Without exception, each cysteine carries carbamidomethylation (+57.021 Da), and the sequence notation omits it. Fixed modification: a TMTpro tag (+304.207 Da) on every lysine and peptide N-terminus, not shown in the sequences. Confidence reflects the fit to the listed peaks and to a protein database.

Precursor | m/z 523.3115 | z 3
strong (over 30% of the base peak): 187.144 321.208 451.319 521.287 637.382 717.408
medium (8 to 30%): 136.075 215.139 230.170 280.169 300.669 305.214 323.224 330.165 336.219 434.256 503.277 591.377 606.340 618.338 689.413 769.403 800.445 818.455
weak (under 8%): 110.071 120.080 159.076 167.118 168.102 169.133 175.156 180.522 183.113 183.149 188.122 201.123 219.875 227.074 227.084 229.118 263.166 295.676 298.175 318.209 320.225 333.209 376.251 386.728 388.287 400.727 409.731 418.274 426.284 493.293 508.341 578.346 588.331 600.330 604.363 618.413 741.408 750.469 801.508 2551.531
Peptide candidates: {"ESPVTLDAK": "99%"}
PTMs: only the fixed ones
Chemical formula: C57[13C]14H120N12[15N]4O22
Calculated mass: 1566.9114 Da
Precursor mass error: +0.8 ppm
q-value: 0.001
Protein: TP53-binding protein 1 (Tp53bp1, F1M842)
Order not fixed by the main ion series: D7-A8
Annotated peaks: 183.113 internal-VT-H2O | 187.144 internal-TL-CO | 201.123 internal-VT | 215.139 internal-TL | 229.118 internal-LD | 298.175 internal-PVT | 305.214 intact tag | 330.165 internal-TLD | 434.256 b1 | 451.319 y1 | 493.293 a2 | 503.277 b2-H2O | 521.287 b2 | 600.330 b3-H2O | 618.338 b3 | 637.382 y3 | 689.413 a4 | 717.408 b4 | 750.469 y4 | 800.445 b5-H2O | 818.455 b5

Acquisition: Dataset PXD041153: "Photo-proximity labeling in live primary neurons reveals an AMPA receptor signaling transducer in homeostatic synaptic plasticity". organism=Rattus norvegicus. Experimental condition: material: primary neurons. Digestion: trypsin. The experiment used Orbitrap Exploris 480 as its mass spectrometer. These are deconvoluted peaks, so an ion of higher charge, the precursor included, can appear at its 1+ m/z.